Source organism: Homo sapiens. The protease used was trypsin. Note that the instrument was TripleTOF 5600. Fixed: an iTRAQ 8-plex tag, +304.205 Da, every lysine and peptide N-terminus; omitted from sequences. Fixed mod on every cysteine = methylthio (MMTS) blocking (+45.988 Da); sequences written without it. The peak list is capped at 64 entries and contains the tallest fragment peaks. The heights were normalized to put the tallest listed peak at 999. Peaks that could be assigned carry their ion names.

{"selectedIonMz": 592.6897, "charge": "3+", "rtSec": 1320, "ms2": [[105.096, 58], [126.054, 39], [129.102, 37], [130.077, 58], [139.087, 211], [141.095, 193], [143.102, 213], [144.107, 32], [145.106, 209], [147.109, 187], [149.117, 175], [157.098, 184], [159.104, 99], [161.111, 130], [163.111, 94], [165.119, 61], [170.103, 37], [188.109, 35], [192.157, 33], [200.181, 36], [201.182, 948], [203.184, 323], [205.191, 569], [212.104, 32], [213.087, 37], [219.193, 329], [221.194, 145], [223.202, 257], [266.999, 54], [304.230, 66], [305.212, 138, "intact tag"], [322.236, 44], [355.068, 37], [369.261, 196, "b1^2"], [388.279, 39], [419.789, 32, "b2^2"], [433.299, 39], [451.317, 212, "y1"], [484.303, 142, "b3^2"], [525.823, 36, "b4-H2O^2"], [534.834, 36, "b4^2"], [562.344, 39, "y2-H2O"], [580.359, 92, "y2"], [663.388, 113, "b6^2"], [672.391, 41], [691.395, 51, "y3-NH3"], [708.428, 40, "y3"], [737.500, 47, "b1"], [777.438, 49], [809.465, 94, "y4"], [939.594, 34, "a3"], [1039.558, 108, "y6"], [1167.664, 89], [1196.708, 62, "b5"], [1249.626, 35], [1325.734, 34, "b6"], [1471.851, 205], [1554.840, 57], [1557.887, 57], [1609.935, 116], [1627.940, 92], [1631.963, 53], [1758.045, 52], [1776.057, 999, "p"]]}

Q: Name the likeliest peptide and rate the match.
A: {"KTETQEK": "firm"}

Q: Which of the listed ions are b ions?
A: b1, b2, b3, b4, b5 and b6.

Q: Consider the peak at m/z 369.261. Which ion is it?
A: Assignment for m/z 369.261: b1^2, i.e. the first residue (K), charge 2+.